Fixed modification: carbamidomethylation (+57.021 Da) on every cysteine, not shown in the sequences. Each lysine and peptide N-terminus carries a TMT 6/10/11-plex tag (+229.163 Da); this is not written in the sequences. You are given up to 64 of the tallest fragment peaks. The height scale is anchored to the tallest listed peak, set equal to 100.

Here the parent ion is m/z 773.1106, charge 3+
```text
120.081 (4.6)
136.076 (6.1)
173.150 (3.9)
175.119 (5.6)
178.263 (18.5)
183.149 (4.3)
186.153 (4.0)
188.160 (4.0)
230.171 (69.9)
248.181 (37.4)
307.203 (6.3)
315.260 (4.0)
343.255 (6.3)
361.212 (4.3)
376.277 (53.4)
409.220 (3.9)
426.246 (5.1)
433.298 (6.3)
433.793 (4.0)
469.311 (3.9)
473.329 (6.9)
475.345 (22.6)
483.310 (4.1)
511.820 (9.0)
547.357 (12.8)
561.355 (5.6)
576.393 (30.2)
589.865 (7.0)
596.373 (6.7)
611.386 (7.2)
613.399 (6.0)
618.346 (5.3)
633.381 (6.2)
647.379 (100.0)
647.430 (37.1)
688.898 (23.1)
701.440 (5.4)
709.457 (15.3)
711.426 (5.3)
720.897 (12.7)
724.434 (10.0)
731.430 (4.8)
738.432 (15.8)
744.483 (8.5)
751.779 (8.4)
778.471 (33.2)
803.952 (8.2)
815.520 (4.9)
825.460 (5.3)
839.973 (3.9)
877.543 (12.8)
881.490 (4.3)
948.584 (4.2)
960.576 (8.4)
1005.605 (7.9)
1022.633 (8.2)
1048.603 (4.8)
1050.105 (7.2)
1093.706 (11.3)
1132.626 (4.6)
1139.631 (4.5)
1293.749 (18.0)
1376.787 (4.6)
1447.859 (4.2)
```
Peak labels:
ion	m/z
whole tag	230.171
b3(2+)	307.203
a1	315.260
b1	343.255
y1	376.277
y2	475.345
b7(2+)	483.310
b8(2+)	511.820
b9(2+)	561.355
y3	576.393
b10(2+)	589.865
b3-NH3	596.373
b3	613.399
b11(2+)	647.379
y4	647.430
b4-NH3	709.457
b12(2+)	720.897
parent-CH4SO(3+)	751.779
y5	778.471
y6	877.543
b7-NH3	948.584
y7-CH4SO	960.576
b8-NH3	1005.605
b8	1022.633
y9-CH4SO	1132.626
b11	1293.749
b12-CH4SO	1376.787
Possible peptides:
- LNRLPAAGVGDM(ox)VMATVK (very strong)
Elemental formula: C95[13C]8H179N25[15N]2O28S2 | Theoretical neutral mass: 2316.3063 Da | Intensity explained: 64% | Bond coverage: 13 of 17 | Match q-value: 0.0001

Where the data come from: Species: Cricetulus griseus. Sample conditions: tmt channels: CHO-K1-IgG cells, CHL-YN-IgG cells, lung tissue (triplicates); fraction: 24. Digestion: trypsin. Data were collected with HCD fragmentation on Orbitrap Fusion Lumos.